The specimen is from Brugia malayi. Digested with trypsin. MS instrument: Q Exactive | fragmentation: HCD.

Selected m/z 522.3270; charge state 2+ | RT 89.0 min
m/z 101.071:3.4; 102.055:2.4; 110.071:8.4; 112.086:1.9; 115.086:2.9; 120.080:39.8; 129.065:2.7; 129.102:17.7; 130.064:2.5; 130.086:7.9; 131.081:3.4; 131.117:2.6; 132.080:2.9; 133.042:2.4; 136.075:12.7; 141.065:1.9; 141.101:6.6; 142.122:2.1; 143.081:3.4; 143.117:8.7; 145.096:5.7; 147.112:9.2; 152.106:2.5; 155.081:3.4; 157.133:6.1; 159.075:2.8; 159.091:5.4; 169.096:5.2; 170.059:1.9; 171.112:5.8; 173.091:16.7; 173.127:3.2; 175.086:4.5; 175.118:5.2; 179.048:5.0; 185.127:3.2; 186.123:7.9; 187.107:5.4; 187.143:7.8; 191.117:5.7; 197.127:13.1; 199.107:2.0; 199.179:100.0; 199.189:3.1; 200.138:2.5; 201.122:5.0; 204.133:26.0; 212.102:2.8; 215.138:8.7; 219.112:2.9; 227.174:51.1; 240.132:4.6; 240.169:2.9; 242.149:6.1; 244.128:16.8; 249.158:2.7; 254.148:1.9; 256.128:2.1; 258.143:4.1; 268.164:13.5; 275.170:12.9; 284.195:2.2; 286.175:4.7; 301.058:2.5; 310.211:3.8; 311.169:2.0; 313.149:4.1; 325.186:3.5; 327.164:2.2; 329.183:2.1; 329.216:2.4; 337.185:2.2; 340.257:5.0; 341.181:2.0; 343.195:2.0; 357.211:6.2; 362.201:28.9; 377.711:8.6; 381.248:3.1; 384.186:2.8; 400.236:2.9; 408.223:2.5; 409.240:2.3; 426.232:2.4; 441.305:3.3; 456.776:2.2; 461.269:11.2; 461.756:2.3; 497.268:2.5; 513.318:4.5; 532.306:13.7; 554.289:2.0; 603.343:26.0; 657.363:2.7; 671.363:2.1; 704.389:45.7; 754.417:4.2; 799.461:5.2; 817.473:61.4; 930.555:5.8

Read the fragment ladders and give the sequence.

At charge 2+, a precursor m/z of 522.3270 gives a neutral mass of 1042.639 Da.

y series, read from the C-terminus, starting from water plus a proton (19.018):
y1 147.112: +128.094 = K
y2 204.133: +57.021 = G
y3 275.170: +71.037 = A
y4 362.201: +87.031 = S
y5 461.269: +99.068 = V
y6 532.306: +71.037 = A
y7 603.343: +71.037 = A
y8 704.389: +101.046 = T
y9 817.473: +113.084 = L/I
y10 930.555: +113.082 = L/I
The gap from the last y ion to the whole peptide (MH+) is 113.09, which corresponds to L/I

b-ion ladder, read starting at the N-terminus, from a single proton (1.007):
b2 227.174: +226.167 = a mass that would fit L/I + L/I
b3 340.257: +113.083 = L/I
b4 441.305: +101.048 = T

The matched peptide reads LLLTAAVSAGK and has a calculated mass of 1042.639 Da. The mass differences alone cannot distinguish L from I.

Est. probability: 99%
Annotation: 101.071 -> internal AG-28, 115.086 -> internal AA-28, 129.065 -> internal AG, 129.102 -> y1-18, 130.086 -> y1-17, 131.081 -> internal SA-28, 141.065 -> internal SA-18, 143.081 -> internal AA, 143.117 -> internal AV-28, 145.096 -> internal TA-28, 147.112 -> y1, 155.081 -> internal TA-18, 159.075 -> internal SA, 171.112 -> internal AV, 173.091 -> internal TA, 186.123 -> y2-18, 187.107 -> y2-17, 187.143 -> internal LT-28, 197.127 -> internal LT-18, 199.179 -> a2, 204.133 -> y2, 215.138 -> internal LT, 227.174 -> b2, 242.149 -> internal AAV, 244.128 -> internal TAA, 258.143 -> y3-17, 268.164 -> internal LTA-18, 275.170 -> y3, 286.175 -> internal LTA, 329.183 -> internal AAVS, 340.257 -> b3, 343.195 -> internal TAAV, 357.211 -> internal LTAA, 362.201 -> y4, 400.236 -> y9-18^2, 409.240 -> y9^2, 441.305 -> b4, 456.776 -> y10-18^2, 461.269 -> y5, 513.318 -> parent-18^2, 532.306 -> y6, 603.343 -> y7, 704.389 -> y8, 799.461 -> y9-18, 817.473 -> y9, 930.555 -> y10